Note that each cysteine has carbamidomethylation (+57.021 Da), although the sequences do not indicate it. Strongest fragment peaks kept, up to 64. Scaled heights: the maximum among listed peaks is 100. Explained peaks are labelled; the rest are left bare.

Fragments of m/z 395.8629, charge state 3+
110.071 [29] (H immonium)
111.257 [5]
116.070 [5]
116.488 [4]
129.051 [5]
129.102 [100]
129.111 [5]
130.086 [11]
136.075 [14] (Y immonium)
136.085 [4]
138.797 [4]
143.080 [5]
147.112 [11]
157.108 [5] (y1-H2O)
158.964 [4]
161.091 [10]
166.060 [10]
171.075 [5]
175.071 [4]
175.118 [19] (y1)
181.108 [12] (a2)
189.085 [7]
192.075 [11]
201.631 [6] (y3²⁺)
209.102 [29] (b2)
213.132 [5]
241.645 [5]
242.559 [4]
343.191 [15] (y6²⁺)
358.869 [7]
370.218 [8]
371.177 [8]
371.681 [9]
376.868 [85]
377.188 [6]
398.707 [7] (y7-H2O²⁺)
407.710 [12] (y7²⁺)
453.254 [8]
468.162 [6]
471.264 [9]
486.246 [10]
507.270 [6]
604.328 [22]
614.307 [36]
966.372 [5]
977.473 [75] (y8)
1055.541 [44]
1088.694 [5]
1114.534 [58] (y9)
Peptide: AHYEPADRAR (99%)
Formula: C50H76N18O16; Calculated monoisotopic mass: 1184.5687 Da; Mass error: -1.5 ppm; Share of listed intensity explained: 36%; Backbone bonds with an ion: 6 of 9; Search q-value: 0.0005; Protein match: Mitogen-activated protein kinase kinase kinase kinase 4 (MAP4K4, O95819); Location: 558-567; Precursor neutral mass: 1184.567 Da

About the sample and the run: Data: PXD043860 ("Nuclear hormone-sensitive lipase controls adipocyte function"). This sample is of Homo sapiens origin. Proteins were subjected to digestion with trypsin. MS/MS acquired on Q Exactive. Processing: isotope clusters collapsed and converted to charge 1; other peaks left as measured.